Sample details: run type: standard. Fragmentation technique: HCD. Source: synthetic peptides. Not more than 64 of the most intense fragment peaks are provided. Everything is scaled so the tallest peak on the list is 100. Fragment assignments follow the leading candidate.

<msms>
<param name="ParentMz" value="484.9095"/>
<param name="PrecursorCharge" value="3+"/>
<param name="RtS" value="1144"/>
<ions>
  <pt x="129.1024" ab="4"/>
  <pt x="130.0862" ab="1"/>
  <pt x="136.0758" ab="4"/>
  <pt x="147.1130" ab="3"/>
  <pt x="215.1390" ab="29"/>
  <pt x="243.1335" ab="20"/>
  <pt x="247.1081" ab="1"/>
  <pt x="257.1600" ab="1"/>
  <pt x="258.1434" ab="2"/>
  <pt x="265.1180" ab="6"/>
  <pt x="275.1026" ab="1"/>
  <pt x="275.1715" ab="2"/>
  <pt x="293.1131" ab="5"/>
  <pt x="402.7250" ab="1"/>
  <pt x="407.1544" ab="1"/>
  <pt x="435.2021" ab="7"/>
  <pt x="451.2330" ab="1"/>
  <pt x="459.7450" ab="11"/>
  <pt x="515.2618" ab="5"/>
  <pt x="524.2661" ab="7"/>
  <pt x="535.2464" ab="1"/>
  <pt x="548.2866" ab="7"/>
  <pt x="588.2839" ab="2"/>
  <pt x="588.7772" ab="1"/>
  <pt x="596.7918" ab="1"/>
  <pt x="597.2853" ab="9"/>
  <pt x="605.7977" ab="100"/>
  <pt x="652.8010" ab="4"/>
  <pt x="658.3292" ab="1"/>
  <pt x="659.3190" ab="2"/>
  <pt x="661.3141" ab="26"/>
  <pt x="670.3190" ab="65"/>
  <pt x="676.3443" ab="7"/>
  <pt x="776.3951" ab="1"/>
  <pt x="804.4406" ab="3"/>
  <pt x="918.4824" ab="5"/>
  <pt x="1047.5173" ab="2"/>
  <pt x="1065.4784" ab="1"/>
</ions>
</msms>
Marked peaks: 147.1130 y1 +K; 275.1715 y2 +Q; 435.2021 y3 +C(cam); 548.2866 y4 +L; 676.3443 y5 +Q; 804.4406 y6 +K; 402.7250 y6 2+; 918.4824 y7 +N; 459.7450 y7 2+; 1047.5173 y8 +E; 524.2661 y8 2+; 605.7977 y9 2+ +Y; 670.3190 y10 2+ +E; 243.1335 b2 +IE; 129.1024 y1-H2O; 130.0862 y1-NH3; 257.1600 y2-H2O; 258.1434 y2-NH3; 659.3190 y5-NH3; 451.2330 y7-NH3 2+; 515.2618 y8-H2O 2+; 596.7918 y9-H2O 2+; 597.2853 y9-NH3 2+; 661.3141 y10-H2O 2+; 215.1390 a2; 265.1180 int. EY-CO; 275.1026 int. EY-H2O; 293.1131 int. EY; 407.1544 int. YEN; 136.0758 immonium Y
Best match: IEYENKQLC(cam)QK (confidence 99%)
Modified residues: carbamidomethylation on C9; Elemental formula: C62H101N17O21S; Order not fixed by the main ion series: none